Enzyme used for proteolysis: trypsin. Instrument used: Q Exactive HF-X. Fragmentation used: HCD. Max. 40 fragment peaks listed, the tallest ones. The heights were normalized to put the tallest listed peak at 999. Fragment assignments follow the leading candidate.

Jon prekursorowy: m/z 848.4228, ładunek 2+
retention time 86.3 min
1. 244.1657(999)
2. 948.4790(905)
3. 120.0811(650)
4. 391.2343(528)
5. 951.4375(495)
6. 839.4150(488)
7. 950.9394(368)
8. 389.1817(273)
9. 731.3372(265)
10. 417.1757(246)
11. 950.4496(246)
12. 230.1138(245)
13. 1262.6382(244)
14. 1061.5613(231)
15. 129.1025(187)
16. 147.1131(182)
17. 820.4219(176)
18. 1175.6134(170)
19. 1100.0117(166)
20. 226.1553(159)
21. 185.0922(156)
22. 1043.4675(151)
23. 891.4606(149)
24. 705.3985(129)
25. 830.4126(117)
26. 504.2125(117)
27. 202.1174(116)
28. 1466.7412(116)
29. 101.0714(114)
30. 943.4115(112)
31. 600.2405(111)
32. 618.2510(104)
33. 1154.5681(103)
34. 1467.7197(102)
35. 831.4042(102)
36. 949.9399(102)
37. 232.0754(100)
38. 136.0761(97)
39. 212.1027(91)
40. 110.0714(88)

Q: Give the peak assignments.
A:
| m/z | ion |
|---|---|
| 101.0714 | a1 |
| 120.0811 | imm(F) |
| 129.1025 | y1-H2O |
| 147.1131 | y1 |
| 202.1174 | a2 |
| 212.1027 | b2-H2O |
| 226.1553 | y2-H2O |
| 230.1138 | b2 |
| 244.1657 | y2 |
| 391.2343 | y3 |
| 417.1757 | b4-NH3 |
| 504.2125 | b5-NH3 |
| 618.2510 | b6-NH3 |
| 705.3985 | y6 |
| 731.3372 | b7-NH3 |
| 820.4219 | y7 |
| 839.4150 | parent-H2O++ |
| 891.4606 | y8 |
| 948.4790 | y9 |
| 1061.5613 | y10 |
| 1175.6134 | y11 |
| 1262.6382 | y12 |
| 1466.7412 | y14 |

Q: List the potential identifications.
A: QTGFSNLGADNSIFPK, probability 0.99

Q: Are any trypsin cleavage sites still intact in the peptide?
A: The peptide contains none.

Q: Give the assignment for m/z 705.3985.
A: m/z 705.3985 = y6; the last 6 residues (NSIFPK), charge 1+.